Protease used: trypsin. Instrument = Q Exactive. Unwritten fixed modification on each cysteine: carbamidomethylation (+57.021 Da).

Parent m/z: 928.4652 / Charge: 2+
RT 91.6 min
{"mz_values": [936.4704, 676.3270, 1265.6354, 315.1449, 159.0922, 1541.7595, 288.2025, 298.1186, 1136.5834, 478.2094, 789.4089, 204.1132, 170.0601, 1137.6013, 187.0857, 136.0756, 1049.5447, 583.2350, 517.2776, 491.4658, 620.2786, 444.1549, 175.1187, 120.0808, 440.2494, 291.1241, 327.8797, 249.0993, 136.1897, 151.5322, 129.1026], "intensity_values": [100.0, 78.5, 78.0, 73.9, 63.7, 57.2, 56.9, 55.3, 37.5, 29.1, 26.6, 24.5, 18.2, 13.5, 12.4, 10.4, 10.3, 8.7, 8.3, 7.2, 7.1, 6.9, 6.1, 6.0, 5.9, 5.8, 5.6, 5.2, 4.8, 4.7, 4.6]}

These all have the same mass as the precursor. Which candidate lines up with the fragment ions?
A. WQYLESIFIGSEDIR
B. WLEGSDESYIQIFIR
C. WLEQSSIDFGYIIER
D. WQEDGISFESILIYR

A (WQYLESIFIGSEDIR). The matched b and y ions number 11 for A, 2 for B, 1 for C and 3 for D.

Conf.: secure
Explained peaks: 120.0808 [F immonium], 136.0756 [Y immonium], 159.0922 [W immonium], 175.1187 [y1], 288.2025 [y2], 298.1186 [b2-NH3], 315.1449 [b2], 478.2094 [b3], 676.3270 [y6], 789.4089 [y7], 936.4704 [y8], 1049.5447 [y9], 1136.5834 [y10], 1265.6354 [y11], 1541.7595 [y13]